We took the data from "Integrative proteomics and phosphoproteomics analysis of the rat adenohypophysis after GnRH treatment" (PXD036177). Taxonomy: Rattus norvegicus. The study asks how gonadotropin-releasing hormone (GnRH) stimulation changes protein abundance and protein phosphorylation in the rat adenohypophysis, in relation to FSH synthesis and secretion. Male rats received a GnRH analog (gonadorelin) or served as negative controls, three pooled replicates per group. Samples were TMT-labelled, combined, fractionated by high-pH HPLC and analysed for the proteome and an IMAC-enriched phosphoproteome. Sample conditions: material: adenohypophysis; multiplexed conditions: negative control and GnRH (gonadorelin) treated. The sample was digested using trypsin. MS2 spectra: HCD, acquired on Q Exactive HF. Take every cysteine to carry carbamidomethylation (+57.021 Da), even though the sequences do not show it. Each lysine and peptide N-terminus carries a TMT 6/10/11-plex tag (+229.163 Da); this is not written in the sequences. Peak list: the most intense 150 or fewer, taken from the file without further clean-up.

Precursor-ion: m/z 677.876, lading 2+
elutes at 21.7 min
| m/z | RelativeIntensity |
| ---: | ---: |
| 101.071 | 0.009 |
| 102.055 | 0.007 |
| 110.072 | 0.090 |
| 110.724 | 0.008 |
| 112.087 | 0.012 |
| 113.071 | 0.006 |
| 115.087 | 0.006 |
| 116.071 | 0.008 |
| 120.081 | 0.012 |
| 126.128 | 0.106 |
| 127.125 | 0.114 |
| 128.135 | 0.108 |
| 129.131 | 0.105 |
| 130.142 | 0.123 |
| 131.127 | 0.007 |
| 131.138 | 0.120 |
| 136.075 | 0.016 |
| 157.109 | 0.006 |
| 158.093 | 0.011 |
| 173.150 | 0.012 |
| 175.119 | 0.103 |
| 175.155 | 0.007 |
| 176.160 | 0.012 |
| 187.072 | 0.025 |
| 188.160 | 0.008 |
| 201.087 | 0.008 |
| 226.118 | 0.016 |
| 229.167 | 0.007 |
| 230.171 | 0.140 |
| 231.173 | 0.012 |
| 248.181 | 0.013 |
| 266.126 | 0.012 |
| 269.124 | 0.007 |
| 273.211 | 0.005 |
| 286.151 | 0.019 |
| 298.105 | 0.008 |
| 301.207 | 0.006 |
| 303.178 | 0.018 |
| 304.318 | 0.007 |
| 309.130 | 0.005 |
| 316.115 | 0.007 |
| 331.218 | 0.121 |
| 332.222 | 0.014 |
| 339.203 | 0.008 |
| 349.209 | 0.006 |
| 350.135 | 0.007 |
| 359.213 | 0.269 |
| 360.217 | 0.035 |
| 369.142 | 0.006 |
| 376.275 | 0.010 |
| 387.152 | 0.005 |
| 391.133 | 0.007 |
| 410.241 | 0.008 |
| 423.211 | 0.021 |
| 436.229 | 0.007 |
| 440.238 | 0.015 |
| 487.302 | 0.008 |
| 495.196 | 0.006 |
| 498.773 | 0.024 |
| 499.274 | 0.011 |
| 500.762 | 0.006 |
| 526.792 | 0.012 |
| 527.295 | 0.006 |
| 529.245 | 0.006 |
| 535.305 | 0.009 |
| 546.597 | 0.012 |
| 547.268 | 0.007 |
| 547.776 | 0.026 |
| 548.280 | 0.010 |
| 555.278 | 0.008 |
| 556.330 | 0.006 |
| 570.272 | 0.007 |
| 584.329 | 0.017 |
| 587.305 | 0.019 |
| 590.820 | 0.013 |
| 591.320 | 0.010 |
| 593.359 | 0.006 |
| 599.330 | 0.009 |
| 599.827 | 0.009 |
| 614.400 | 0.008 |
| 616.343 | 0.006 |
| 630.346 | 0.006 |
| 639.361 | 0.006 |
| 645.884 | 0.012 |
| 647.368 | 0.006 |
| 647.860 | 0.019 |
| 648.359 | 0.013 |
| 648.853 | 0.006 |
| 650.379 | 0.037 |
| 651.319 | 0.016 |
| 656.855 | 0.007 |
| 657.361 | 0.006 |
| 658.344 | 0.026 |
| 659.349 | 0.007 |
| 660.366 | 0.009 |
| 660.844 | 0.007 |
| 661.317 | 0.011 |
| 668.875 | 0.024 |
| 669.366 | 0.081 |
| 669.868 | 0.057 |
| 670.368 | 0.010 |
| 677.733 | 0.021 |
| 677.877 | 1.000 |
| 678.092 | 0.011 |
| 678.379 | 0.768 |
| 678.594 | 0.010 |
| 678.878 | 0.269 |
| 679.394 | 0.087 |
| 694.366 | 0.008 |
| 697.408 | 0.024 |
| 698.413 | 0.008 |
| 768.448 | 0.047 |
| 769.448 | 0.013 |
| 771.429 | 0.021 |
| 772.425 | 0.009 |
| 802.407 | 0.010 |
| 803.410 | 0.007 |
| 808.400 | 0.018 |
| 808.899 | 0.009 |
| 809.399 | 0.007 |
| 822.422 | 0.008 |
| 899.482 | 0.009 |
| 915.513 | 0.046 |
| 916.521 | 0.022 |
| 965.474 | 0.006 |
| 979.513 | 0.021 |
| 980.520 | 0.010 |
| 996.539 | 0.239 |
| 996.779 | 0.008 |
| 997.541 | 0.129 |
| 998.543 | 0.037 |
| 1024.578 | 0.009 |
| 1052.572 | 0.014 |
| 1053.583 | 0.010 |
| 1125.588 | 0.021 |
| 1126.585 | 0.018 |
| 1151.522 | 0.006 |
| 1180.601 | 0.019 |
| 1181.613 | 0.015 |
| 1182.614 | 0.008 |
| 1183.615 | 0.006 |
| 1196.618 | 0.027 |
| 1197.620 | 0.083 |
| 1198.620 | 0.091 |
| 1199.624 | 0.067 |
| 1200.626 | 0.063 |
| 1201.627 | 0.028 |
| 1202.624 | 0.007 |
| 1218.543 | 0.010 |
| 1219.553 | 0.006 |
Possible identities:
1) EPQLAFHQR	0.99
Molecular formula: C58[13C]4H96N17[15N]O16 | Theoretical neutral mass: 1353.7356 Da | Intensity explained: 79% | Backbone bonds with an ion: 8 of 8 | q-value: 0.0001 | Species: Rattus norvegicus | Residues the ladder does not order: none
What each peak is: 677.88 [precursor++] | 678.38 [precursor++ M+1] | 359.21 [b1] | 678.88 [precursor++ M+2] | 996.54 [y8] | 230.17 [whole tag] | 997.54 [y8 M+1] | 130.14 [reporter ion] | 331.22 [a1] | 131.14 [reporter ion] | 127.13 [reporter ion] | 128.14 [reporter ion] | 126.13 [reporter ion] | 129.13 [reporter ion] | 175.12 [y1] | 110.07 [immonium H] | 669.37 [precursor-NH3++] | 669.87 [precursor-NH3++ M+1] | 768.45 [b5] | 915.51 [b6] | 998.54 [y8 M+2] | 360.22 [b1 M+1] | 658.34 [y5] | 498.77 [y8++] | 668.88 [precursor-H2O++] | 697.41 [b4] | 916.52 [b6 M+1] | 423.21 [y3-NH3] | 979.51 [y8-NH3] | 771.43 [y6] | 587.31 [y4] | 286.15 [y2-NH3] | 303.18 [y2] | 584.33 [b3] | 226.12 [int PQ] | 440.24 [y3] | 1052.57 [b7] | 332.22 [a1 M+1] | 590.82 [b8++] | 769.45 [b5 M+1] | 526.79 [b7++] | 112.09 [immonium R-NH3] | 231.17 [whole tag M+1] | 266.13 [int HQ] | 120.08 [immonium F] | 158.09 [y1-NH3] | 499.27 [y8++ M+1] | 670.37 [precursor-NH3++ M+2] | 980.52 [y8-NH3 M+1] | 591.32 [b8++ M+1] | 1053.58 [b7 M+1] | 101.07 [immonium Q] | 1024.58 [a7] | 899.48 [y7] | 694.37 [int PQLAFH] | 339.20 [int PQL] | 410.24 [int PQLA] | 698.41 [b4 M+1] | 570.27 [y4-NH3] | 102.06 [immonium E] | 659.35 [y5 M+1] | 556.33 [a3] | 157.11 [y1-H2O] | 527.30 [b7++ M+1]